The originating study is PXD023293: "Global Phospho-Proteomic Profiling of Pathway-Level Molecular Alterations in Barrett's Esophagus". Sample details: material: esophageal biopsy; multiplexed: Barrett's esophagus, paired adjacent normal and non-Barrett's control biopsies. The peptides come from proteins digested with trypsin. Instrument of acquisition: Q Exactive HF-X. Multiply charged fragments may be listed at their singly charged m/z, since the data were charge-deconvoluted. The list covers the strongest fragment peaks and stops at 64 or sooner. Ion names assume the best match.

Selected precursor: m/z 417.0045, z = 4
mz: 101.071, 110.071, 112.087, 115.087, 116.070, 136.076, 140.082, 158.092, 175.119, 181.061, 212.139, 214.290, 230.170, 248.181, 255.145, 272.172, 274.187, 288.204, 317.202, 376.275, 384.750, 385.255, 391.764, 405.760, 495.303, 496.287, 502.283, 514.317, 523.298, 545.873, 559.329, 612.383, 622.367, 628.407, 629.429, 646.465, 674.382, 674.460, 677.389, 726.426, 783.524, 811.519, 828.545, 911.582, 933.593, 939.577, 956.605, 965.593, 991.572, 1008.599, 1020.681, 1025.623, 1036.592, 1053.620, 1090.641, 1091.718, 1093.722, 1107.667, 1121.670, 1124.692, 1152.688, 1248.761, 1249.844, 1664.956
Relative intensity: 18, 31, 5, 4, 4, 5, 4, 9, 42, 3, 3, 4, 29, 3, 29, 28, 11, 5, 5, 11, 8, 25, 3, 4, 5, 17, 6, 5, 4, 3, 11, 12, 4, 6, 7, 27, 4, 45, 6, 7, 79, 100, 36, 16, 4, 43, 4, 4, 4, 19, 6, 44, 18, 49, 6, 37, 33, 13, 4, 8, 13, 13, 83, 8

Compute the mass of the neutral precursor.
1663.989 Da, where the mass equals 4 times (m/z − 1.00728).

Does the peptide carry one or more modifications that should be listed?
Yes, namely a TMT 6/10/11-plex tag on the N-terminus and a TMT 6/10/11-plex tag on K2.

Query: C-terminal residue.
R, arginine.

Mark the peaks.
101.071 [imm. Q]; 110.071 [imm. H]; 112.087 [imm. R-NH3]; 158.092 [y1-NH3]; 175.119 [y1]; 230.170 [intact tag]; 255.145 [y2-NH3]; 272.172 [y2]; 317.202 [b1]; 385.255 [y3]; 495.303 [y4-H2O]; 496.287 [y4-NH3]; 612.383 [y5]; 646.465 [a2]; 674.460 [b2]; 726.426 [y6]; 783.524 [a3]; 811.519 [b3]; 911.582 [a4]; 939.577 [b4]; 1025.623 [a5]; 1036.592 [b5-NH3]; 1053.620 [b5]; 1124.692 [a6]; 1152.688 [b6]

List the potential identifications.
1. [TMT6plex]-SK[TMT6plex]HQNVQLPR 99%

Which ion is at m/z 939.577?
You are looking at b4 at m/z 939.577, which corresponds to the first 4 residues (SKHQ), charge 1+.

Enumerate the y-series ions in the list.
y1, y2, y3, y5 and y6.

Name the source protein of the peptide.
Polypyrimidine tract-binding protein 1 (PTBP1, P26599), residues 435 to 444.

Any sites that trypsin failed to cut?
1 left uncut: after K2.